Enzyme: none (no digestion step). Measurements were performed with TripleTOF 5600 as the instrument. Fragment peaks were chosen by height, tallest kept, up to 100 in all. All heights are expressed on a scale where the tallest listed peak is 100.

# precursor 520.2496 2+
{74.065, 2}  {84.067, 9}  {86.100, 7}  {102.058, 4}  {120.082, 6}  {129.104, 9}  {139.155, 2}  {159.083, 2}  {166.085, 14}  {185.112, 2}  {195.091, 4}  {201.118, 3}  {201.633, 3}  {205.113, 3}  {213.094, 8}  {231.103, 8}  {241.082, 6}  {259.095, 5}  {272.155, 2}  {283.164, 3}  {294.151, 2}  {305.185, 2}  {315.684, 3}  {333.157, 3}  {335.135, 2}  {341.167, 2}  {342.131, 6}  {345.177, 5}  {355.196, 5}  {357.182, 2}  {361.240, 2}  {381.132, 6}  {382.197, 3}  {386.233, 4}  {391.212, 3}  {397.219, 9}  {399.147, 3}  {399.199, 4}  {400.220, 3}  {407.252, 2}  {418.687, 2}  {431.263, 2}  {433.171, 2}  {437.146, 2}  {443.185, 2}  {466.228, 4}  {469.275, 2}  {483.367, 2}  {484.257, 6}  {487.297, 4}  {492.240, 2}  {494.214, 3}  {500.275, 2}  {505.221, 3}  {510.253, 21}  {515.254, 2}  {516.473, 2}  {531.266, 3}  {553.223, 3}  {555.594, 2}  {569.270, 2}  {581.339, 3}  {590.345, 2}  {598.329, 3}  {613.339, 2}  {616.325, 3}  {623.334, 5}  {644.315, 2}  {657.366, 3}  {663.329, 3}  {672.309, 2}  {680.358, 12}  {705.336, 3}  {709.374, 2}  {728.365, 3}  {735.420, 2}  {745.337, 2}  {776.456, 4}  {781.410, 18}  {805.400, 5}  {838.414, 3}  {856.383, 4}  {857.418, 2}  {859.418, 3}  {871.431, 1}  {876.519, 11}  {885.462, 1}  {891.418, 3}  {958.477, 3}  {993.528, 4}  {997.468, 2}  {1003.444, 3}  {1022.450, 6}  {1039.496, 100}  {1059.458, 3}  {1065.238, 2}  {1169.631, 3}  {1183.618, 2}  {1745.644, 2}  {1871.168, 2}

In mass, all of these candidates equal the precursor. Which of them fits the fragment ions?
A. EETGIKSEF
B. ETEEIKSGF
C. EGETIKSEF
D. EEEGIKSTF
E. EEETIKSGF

Choose A, EETGIKSEF. Matched b and y ions: 7 for A, 2 for B, 3 for C, 4 for D and 4 for E.

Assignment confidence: 0.99
Interpreted peaks: 166.085 = y_1, 510.253 = y_4, 623.334 = y_5, 680.358 = y_6, 781.410 = y_7, 391.212 = y_7(2+), 259.095 = b_2, 492.240 = y_4-H2O, 663.329 = y_6-NH3, 382.197 = y_7-H2O(2+), 241.082 = b_2-H2O, 342.131 = b_3-H2O, 399.147 = b_4-H2O, 1039.496 = prec, 345.177 = int(KSE), 120.082 = F immonium